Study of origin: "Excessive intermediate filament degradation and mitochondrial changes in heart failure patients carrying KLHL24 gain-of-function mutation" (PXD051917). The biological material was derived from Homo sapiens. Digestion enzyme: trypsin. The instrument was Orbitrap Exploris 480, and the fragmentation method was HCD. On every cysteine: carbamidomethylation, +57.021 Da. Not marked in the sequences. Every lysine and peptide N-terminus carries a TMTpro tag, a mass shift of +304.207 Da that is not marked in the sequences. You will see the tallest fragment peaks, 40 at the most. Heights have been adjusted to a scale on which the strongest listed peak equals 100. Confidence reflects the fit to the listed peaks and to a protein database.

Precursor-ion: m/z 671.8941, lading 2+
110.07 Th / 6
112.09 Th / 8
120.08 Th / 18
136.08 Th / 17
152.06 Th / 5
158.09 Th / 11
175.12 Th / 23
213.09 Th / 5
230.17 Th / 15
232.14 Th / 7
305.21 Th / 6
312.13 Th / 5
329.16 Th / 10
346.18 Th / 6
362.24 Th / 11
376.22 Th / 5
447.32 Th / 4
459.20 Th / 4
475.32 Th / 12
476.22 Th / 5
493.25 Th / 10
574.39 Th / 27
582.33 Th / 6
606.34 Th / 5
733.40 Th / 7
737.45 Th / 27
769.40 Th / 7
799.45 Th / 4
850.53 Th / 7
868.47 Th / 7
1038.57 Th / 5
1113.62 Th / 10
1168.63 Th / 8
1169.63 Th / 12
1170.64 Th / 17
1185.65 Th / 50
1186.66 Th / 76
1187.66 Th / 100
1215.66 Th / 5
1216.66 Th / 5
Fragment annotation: 112.09 = immonium R-NH3, 120.08 = immonium F, 136.08 = immonium Y, 158.09 = y_1-NH3, 175.12 = y_1, 232.14 = y_2, 305.21 = cleaved tag, 329.16 = y_3-NH3, 346.18 = y_3, 362.24 = b_1, 376.22 = internal IVY, 447.32 = a_2, 475.32 = b_2, 476.22 = y_4-NH3, 493.25 = y_4, 574.39 = b_3, 606.34 = y_5, 737.45 = b_4, 769.40 = y_6, 850.53 = b_5, 868.47 = y_7
Candidates, best first:
1) GIVYIFNGR (very strong)
Backbone bonds with an ion: 8 of 8
Protein: Integrin alpha-V (ITGAV, P06756)
Location: 401-409
Species: Homo sapiens
Residues whose order the peaks leave open: none